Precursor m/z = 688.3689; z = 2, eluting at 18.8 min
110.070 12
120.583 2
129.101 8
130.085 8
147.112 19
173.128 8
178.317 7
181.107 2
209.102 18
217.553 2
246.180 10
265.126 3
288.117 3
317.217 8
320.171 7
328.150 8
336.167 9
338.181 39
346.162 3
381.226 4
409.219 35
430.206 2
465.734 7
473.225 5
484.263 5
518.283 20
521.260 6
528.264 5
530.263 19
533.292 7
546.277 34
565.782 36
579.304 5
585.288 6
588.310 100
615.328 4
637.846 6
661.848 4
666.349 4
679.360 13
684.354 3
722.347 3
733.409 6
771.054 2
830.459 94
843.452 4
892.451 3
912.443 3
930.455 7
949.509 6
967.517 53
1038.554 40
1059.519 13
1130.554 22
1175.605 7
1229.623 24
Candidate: TVHAHPTVSEAVK
Estimated probability: 0.99
Matched intensity: 91%
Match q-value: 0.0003
Observed mass: 1374.723 Da
Peaks accounted for: 147.112 -> y1 | 246.180 -> y2 | 317.217 -> y3 | 533.292 -> y5 | 733.409 -> y7 | 830.459 -> y8 | 967.517 -> y9 | 484.263 -> y9++ | 1038.554 -> y10 | 1175.605 -> y11 | 588.310 -> y11++ | 637.846 -> y12++ | 338.181 -> b3 | 409.219 -> b4 | 546.277 -> b5 | 843.452 -> b8 | 1059.519 -> b10 | 530.263 -> b10++ | 1130.554 -> b11 | 565.782 -> b11++ | 1229.623 -> b12 | 129.101 -> y1-H2O | 130.085 -> y1-NH3 | 949.509 -> y9-H2O | 579.304 -> y11-H2O++ | 320.171 -> b3-H2O | 528.264 -> b5-H2O | 521.260 -> b10-H2O++ | 173.128 -> a2 | 381.226 -> a4 | 518.283 -> a5 | 679.360 -> p-H2O++ | 181.107 -> HA-CO internal | 209.102 -> HA internal | 288.117 -> SEA internal | 336.167 -> HPT internal | 346.162 -> HAH internal | 585.288 -> PTVSEA internal | 110.070 -> immonium H

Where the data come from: Organisms in this study: Yarrowia lipolytica and Rhodotorula toruloides. Enzyme used for proteolysis: trypsin. Fragmentation used: HCD.